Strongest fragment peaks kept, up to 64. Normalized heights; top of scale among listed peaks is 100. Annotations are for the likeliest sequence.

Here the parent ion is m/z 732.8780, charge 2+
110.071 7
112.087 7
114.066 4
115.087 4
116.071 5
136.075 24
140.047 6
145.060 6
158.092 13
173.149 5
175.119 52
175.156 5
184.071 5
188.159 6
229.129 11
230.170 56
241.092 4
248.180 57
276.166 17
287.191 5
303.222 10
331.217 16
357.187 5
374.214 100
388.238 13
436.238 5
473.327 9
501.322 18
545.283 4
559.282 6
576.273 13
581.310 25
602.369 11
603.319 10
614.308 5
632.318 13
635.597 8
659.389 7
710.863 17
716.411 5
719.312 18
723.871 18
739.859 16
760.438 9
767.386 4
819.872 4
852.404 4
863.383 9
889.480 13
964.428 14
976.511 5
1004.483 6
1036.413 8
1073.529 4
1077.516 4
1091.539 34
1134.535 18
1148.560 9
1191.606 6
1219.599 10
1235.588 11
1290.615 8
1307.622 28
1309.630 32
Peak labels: 175.119 y_1; 374.214 y_4; 576.273 y_6; 863.383 y_9; 964.428 y_10; 1077.516 y_11; 1134.535 y_12; 331.217 b_1; 388.238 b_2; 501.322 b_3; 602.369 b_4; 659.389 b_5; 760.438 b_6; 889.480 b_7; 976.511 b_8; 1091.539 b_9; 1148.560 b_10; 1219.599 b_11; 158.092 y_1-NH3; 229.129 y_2-NH3; 357.187 y_4-NH3; 1073.529 b_9-H2O; 303.222 a_1; 473.327 a_3; 1191.606 a_11; 723.871 parent-H2O²⁺; 112.087 imm(R-NH3); 230.170 intact tag
Rank 1: (tmt)-TGLTGTESDGAAR
Estimated confidence: firm
Formula: C56[13C]4H102N17[15N]O24; Calculated monoisotopic mass: 1463.7419 Da; Share of listed intensity explained: 55%; Bonds covered: 12 of 12; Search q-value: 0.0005; Protein: Thioredoxin-like fold domain-containing protein (NEMVEDRAFT_v1g237062, A7SA71); Taxon: Nematostella vectensis; Residues whose order the peaks leave open: none

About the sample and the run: Sample from Nematostella vectensis. The digesting enzyme was trypsin. The measurements were made on Q Exactive.